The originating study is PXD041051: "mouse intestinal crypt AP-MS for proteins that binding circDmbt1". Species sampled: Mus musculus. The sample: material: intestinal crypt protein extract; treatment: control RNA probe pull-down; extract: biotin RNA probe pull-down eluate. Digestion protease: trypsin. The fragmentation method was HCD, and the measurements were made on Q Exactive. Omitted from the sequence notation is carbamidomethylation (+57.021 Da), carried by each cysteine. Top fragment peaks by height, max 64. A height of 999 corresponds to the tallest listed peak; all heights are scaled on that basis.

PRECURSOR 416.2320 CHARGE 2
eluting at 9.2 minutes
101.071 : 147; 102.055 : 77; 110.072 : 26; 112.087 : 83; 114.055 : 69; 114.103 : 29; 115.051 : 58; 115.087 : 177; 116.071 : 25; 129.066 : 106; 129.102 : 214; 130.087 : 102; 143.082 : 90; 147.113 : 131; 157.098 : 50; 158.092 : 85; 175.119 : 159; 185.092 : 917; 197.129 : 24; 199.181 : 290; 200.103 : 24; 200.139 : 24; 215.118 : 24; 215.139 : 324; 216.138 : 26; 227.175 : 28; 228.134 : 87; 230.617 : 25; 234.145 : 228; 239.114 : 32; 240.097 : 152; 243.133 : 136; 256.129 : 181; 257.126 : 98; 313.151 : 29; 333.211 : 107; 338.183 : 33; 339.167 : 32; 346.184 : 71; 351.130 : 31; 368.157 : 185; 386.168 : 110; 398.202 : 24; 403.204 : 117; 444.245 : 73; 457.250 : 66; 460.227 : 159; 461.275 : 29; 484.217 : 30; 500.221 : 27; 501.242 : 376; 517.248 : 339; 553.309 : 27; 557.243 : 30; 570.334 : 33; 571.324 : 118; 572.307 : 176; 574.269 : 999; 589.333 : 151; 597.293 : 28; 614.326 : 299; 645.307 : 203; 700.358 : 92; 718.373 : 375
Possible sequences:
1) IEQQVSK [almost certain, 99%]
Precursor error: -0.4 ppm; Share of listed intensity explained: 33%; Bonds covered: 6 of 6; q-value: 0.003; Organism: Mus musculus; Measured neutral mass: 830.449 Da; Stretches of unproven order: none
Assignments:
101.071 : 147 [imm Q]; 102.055 : 77 [imm E]; 110.072 : 26 [none]; 112.087 : 83 [none]; 114.055 : 69 [none]; 114.103 : 29 [none]; 115.051 : 58 [none]; 115.087 : 177 [none]; 116.071 : 25 [none]; 129.066 : 106 [none]; 129.102 : 214 [y1-H2O]; 130.087 : 102 [y1-NH3]; 143.082 : 90 [none]; 147.113 : 131 [y1]; 157.098 : 50 [none]; 158.092 : 85 [none]; 175.119 : 159 [none]; 185.092 : 917 [none]; 197.129 : 24 [none]; 199.181 : 290 [none]; 200.103 : 24 [none]; 200.139 : 24 [none]; 215.118 : 24 [none]; 215.139 : 324 [a2]; 216.138 : 26 [y2-H2O]; 227.175 : 28 [none]; 228.134 : 87 [none]; 230.617 : 25 [none]; 234.145 : 228 [y2]; 239.114 : 32 [none]; 240.097 : 152 [none]; 243.133 : 136 [b2]; 256.129 : 181 [none]; 257.126 : 98 [none]; 313.151 : 29 [none]; 333.211 : 107 [y3]; 338.183 : 33 [none]; 339.167 : 32 [none]; 346.184 : 71 [none]; 351.130 : 31 [none]; 368.157 : 185 [internal-EQQ-H2O]; 386.168 : 110 [internal-EQQ]; 398.202 : 24 [none]; 403.204 : 117 [none]; 444.245 : 73 [y4-NH3]; 457.250 : 66 [none]; 460.227 : 159 [none]; 461.275 : 29 [y4]; 484.217 : 30 [none]; 500.221 : 27 [none]; 501.242 : 376 [none]; 517.248 : 339 [none]; 553.309 : 27 [none]; 557.243 : 30 [none]; 570.334 : 33 [none]; 571.324 : 118 [y5-H2O]; 572.307 : 176 [y5-NH3]; 574.269 : 999 [none]; 589.333 : 151 [y5]; 597.293 : 28 [none]; 614.326 : 299 [none]; 645.307 : 203 [none]; 700.358 : 92 [y6-H2O]; 718.373 : 375 [y6]